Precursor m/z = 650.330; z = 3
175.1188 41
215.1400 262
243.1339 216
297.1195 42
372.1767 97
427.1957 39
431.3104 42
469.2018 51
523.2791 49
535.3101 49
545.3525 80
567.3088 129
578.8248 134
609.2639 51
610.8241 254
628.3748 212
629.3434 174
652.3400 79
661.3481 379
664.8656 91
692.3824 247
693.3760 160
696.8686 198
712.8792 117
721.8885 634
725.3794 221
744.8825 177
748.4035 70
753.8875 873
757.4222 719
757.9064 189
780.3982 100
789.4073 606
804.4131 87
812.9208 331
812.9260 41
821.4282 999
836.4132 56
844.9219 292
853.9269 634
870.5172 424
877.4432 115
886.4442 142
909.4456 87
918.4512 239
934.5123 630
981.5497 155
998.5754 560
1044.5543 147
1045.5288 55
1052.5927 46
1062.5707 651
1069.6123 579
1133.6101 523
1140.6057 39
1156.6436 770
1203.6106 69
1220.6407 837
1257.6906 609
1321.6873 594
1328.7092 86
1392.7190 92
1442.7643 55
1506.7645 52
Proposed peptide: LEEAGGATSAQIEM(ox)NKKR
Conf.: high
Formula: C79H137N25O30S | Monoisotopic mass: 1947.9684 Da | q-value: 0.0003 | Observed mass: 1947.968 Da | Residues whose order the peaks leave open: none
Fragment ions:
175.1188 → y1
215.1400 → a2
243.1339 → b2
372.1767 → b3
431.3104 → y3
523.2791 → y8-NH3 2+
535.3101 → y9-CH4SO 2+
545.3525 → y4
567.3088 → y9 2+
578.8248 → y10-CH4SO 2+
610.8241 → y10 2+
652.3400 → y11-H2O 2+
661.3481 → y11 2+
664.8656 → y12-CH4SO 2+
692.3824 → y5
693.3760 → y13-CH4SO 2+
696.8686 → y12 2+
721.8885 → y14-CH4SO 2+
725.3794 → y13 2+
744.8825 → y14-H2O 2+
753.8875 → y14 2+
780.3982 → y15-H2O 2+
789.4073 → y15 2+
821.4282 → y6
844.9219 → y16-H2O 2+
853.9269 → y16 2+
870.5172 → y7-CH4SO
886.4442 → y17-CH4SO 2+
909.4456 → y17-H2O 2+
918.4512 → y17 2+
934.5123 → y7
998.5754 → y8-CH4SO
1044.5543 → y8-H2O
1062.5707 → y8
1069.6123 → y9-CH4SO
1133.6101 → y9
1156.6436 → y10-CH4SO
1203.6106 → y10-NH3
1220.6407 → y10
1257.6906 → y11-CH4SO
1321.6873 → y11
1392.7190 → y12
1442.7643 → y14-CH4SO
1506.7645 → y14

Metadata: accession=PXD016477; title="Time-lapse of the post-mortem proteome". Sampled organism(s): Mus musculus. Experimental condition: strain: CBB6F1; material: mandible (dentary); genotype: wild type; treatment: post-mortem at 21 °C; time: 24 h post-mortem. The digesting enzyme was trypsin. The instrument was Q Exactive.